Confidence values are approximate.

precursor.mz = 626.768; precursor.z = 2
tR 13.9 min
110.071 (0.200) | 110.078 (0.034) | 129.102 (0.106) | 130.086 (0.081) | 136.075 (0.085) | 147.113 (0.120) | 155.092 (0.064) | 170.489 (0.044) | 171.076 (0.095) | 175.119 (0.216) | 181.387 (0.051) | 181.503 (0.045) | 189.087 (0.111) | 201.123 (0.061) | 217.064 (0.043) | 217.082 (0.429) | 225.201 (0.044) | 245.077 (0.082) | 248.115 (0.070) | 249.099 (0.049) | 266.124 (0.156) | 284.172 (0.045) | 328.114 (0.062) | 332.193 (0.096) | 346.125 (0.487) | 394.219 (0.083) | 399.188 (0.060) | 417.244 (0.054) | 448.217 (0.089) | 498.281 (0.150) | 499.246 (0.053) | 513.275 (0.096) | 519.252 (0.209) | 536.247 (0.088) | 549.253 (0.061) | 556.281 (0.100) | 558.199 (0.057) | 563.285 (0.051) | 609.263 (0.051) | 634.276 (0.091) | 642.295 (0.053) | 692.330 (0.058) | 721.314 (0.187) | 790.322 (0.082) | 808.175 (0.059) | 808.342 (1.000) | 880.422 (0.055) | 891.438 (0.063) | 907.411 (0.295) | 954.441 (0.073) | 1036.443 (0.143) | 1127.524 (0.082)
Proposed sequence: TDEVSSDASADR, 0.99
PTMs: none
Formula: C47H77N15O25
Observed mass: 1251.521 Da
Peak annotations:
110.071 (0.200) (none) | 110.078 (0.034) (none) | 129.102 (0.106) (none) | 130.086 (0.081) (none) | 136.075 (0.085) (none) | 147.113 (0.120) (none) | 155.092 (0.064) (none) | 170.489 (0.044) (none) | 171.076 (0.095) (none) | 175.119 (0.216) (y1) | 181.387 (0.051) (none) | 181.503 (0.045) (none) | 189.087 (0.111) (a2) | 201.123 (0.061) (none) | 217.064 (0.043) (none) | 217.082 (0.429) (b2) | 225.201 (0.044) (none) | 245.077 (0.082) (int. DE) | 248.115 (0.070) (none) | 249.099 (0.049) (none) | 266.124 (0.156) (none) | 284.172 (0.045) (none) | 328.114 (0.062) (b3-H2O) | 332.193 (0.096) (none) | 346.125 (0.487) (b3) | 394.219 (0.083) (none) | 399.188 (0.060) (none) | 417.244 (0.054) (none) | 448.217 (0.089) (y4) | 498.281 (0.150) (none) | 499.246 (0.053) (none) | 513.275 (0.096) (none) | 519.252 (0.209) (y5) | 536.247 (0.088) (none) | 549.253 (0.061) (none) | 556.281 (0.100) (none) | 558.199 (0.057) (none) | 563.285 (0.051) (none) | 609.263 (0.051) (none) | 634.276 (0.091) (y6) | 642.295 (0.053) (none) | 692.330 (0.058) (none) | 721.314 (0.187) (y7) | 790.322 (0.082) (none) | 808.175 (0.059) (none) | 808.342 (1.000) (y8) | 880.422 (0.055) (none) | 891.438 (0.063) (none) | 907.411 (0.295) (y9) | 954.441 (0.073) (none) | 1036.443 (0.143) (y10) | 1127.524 (0.082) (none)

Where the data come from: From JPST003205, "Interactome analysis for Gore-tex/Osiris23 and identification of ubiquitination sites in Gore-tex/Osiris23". The material is from Drosophila melanogaster. The study asks how the ER protein Gore-tex/Osiris23 (Gox) drives nanopore formation in Drosophila olfactory hair cuticle through ER-phagy and endocytosis. Affinity purification mass spectrometry of tagged Gox expressed in S2 cells was used to find interacting proteins, and a PTM analysis mapped Gox ubiquitination sites. The sample: strain: Schneider 2 (S2) cells; material: cultured cells; medium: Sf-900II serum-free medium. For digestion, trypsin was used.